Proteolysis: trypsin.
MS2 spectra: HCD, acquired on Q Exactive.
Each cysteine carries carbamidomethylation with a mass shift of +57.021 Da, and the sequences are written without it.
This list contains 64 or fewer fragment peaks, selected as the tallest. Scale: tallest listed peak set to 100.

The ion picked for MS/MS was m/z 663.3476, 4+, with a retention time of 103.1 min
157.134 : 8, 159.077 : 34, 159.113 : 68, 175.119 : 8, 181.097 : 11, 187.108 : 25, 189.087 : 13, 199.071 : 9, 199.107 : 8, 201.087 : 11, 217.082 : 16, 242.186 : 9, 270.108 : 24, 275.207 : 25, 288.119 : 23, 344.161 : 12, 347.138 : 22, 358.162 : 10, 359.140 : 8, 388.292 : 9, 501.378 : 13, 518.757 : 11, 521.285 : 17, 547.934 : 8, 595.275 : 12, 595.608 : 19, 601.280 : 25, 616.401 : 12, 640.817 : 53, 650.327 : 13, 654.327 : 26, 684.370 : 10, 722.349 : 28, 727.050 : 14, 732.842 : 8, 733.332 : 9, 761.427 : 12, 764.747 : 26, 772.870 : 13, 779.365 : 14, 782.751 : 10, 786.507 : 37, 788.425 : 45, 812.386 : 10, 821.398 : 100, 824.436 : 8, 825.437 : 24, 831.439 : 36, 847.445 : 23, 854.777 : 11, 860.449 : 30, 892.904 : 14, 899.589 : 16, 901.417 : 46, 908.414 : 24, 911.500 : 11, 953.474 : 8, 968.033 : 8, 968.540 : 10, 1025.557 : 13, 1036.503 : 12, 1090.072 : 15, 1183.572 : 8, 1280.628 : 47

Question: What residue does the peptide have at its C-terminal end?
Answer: Residue: lysine (K).

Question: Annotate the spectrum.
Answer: b2 = 159.077 | b3-H2O = 270.108 | y2 = 275.207 | b3 = 288.119 | int. LED = 358.162 | y3 = 388.292 | y4 = 501.378 | b6 = 601.280 | y5 = 616.401 | y19^3+ = 727.050 | y13^2+ = 761.427 | y20^3+ = 764.747 | y7 = 786.507 | y21^3+ = 788.425 | y22^3+ = 831.439 | y15^2+ = 847.445 | y23^3+ = 860.449 | y8 = 899.589 | y16^2+ = 911.500 | y17^2+ = 968.033 | y17^2+ 13C = 968.540 | y18^2+ = 1025.557 | y19^2+ = 1090.072

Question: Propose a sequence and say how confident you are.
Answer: ASEALEDLKGDNHDQQLGIDIIKK (0.99)